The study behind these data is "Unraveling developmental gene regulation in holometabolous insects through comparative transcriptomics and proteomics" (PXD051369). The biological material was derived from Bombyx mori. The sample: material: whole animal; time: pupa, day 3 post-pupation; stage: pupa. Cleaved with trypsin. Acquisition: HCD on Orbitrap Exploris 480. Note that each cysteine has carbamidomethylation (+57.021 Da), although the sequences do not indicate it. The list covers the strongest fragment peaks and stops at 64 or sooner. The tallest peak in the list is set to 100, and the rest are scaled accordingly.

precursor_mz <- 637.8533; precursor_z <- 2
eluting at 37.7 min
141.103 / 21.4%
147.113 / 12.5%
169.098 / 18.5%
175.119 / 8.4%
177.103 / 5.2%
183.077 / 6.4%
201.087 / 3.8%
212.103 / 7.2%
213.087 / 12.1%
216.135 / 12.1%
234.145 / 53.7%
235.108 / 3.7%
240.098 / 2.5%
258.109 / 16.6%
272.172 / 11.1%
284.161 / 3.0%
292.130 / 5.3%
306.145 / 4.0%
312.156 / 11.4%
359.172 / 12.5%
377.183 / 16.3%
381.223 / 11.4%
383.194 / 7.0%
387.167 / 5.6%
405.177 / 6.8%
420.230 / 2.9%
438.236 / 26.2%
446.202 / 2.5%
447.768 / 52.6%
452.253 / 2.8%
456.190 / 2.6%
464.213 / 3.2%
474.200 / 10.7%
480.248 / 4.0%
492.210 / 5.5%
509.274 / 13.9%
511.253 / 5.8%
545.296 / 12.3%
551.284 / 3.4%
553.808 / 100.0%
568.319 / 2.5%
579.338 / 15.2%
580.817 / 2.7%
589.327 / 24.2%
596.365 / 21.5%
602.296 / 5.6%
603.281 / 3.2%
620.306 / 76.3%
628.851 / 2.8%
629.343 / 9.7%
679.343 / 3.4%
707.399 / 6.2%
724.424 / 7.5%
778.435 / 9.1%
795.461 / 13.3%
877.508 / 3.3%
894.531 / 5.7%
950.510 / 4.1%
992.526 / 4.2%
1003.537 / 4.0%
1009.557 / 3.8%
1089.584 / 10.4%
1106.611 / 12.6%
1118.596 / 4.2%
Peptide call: PAPDVAQPARPR
Confidence: near certain, 99%
Modifications: none
Precursor mass error: +2.3 ppm
Explained intensity: 55%
Bonds covered: 9 of 11
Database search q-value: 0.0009
Neutral mass: 1273.692 Da
Specificity: one end was not made by the enzyme
Residues the ladder does not order: P8-R10
Ions assigned:
141.103  a2
169.098  b2
175.119  y1
213.087  internal PD
272.172  y2
312.156  internal PDV
383.194  internal APDV
447.768  y8^2+
452.253  a5
480.248  b5
511.253  internal PDVAQ
545.296  y10-17^2+
551.284  b6
553.808  y10^2+
579.338  y5-17
580.817  y11-17^2+
589.327  y11^2+
596.365  y5
628.851  p-18^2+
629.343  p-17^2+
679.343  b7
707.399  y6-17
724.424  y6
778.435  y7-17
795.461  y7
877.508  y8-17
894.531  y8
992.526  y9-17
1003.537  b10
1009.557  y9
1089.584  y10-17
1106.611  y10